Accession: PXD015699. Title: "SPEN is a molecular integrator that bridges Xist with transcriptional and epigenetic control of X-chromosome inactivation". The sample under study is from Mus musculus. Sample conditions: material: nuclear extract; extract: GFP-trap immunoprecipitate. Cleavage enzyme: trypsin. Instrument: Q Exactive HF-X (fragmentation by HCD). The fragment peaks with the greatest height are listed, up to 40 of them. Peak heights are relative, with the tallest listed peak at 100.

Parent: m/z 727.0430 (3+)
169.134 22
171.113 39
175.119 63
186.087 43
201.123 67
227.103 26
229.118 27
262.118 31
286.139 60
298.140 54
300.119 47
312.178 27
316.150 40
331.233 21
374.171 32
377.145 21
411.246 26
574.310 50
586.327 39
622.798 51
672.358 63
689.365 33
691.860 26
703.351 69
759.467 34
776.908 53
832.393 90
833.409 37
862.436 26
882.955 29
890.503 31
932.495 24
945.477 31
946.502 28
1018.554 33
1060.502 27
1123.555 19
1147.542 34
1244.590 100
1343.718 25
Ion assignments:
mz,ion
298.140,b3-H2O
316.150,b3
331.233,y3
759.467,y7
882.955,y16^2+
890.503,y8
932.495,y17^2+
Candidates:
1) DSLVSNEKSSELMSDLIALK 0.90
Error: -0.8 ppm | Matched intensity: 15% | Bond coverage: 5 of 19 | Taxon: Mus musculus | Neutral mass: 2178.107 Da